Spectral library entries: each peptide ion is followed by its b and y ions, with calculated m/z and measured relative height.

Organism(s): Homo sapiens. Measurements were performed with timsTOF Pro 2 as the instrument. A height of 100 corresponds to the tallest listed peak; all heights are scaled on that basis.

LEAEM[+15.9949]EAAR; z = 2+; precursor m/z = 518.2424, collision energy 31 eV
243.134	54	b2+
246.156	30	y2+
314.171	19	b3+
446.236	26	y4+
593.271	27	y5+
719.292	20	b6+
722.314	32	y6+
793.351	100	y7+
922.393	25	y8+

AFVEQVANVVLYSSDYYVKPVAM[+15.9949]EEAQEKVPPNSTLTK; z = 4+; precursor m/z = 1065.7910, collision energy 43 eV
318.181	47	b3+
674.351	100	b6+
745.388	41	b7+
857.473	90	y8+
859.431	29	b8+
1057.568	11	b10+
1170.652	46	b11+
1333.715	68	b12+

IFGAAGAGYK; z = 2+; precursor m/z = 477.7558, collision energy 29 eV
310.176	26	y2+
318.181	82	b3+
367.198	65	y3+
495.256	64	y5+
566.293	59	y6+
637.330	40	y7+
694.352	70	y8+
841.420	100	y9+

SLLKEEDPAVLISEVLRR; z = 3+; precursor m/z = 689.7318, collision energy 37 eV
571.345	79	b5+
626.890	100	y11++
684.404	75	y12++
748.925	69	y13++
759.447	56	y6+
813.446	78	y14++
872.531	35	y7+
877.494	64	y15++
934.036	93	y16++

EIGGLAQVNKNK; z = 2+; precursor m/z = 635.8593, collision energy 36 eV
243.134	8	b2+
300.155	100	b3+
669.357	56	b7+
801.458	49	y7+
882.468	41	b9+
914.542	56	y8+
971.563	37	y9+
1028.585	8	y10+

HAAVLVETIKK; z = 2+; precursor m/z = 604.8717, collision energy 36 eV
209.103	69	b2+
275.208	20	y2+
280.140	36	b3+
379.209	64	b4+
388.292	36	y3+
489.340	32	y4+
492.293	46	b5+
591.361	27	b6+
618.382	26	y5+
720.404	42	b7+
821.452	36	b8+
830.535	43	y7+
929.603	46	y8+
934.536	11	b9+
1000.640	100	y9+
1071.677	58	y10+

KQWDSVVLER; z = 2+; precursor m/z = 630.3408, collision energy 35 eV
417.246	73	y3+
516.314	100	y4+
615.382	95	y5+
702.414	49	y6+
817.441	49	y7+
1003.521	89	y8+
1085.563	29	b9+
1131.579	44	y9+